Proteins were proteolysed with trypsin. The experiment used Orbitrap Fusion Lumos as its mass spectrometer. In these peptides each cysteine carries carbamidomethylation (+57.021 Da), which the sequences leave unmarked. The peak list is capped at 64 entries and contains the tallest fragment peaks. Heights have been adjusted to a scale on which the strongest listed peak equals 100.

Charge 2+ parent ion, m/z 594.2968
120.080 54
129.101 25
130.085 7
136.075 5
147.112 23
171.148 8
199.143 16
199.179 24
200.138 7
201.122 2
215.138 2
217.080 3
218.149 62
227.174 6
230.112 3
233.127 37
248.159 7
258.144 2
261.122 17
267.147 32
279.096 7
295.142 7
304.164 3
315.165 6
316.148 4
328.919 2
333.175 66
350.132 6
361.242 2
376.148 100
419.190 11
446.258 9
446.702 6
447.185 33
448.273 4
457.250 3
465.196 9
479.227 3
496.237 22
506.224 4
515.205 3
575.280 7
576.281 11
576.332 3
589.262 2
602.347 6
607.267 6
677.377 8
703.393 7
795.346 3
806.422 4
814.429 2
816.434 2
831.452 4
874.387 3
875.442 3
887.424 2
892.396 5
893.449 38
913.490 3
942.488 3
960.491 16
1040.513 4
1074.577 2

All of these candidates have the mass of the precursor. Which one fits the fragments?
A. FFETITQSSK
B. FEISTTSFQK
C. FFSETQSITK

FFSETQSITK (C).

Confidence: confident, 99%
What each peak is:
ion	m/z
y1	147.112
y2	248.159
y3	361.242
y4	448.273
y5	576.332
y6	677.377
y7	806.422
y8	893.449
y9	1040.513
b2	295.142
y1-H2O	129.101
y1-NH3	130.085
y8-H2O	875.442
a2	267.147
int(FSET)	465.196
imm F	120.080
Probably mixed in: LIEQTGVIGEK [z=2] - b2 227.174, y3 333.175, y4 446.258, y6 602.347, y7 703.393, y8 831.452, y9 960.491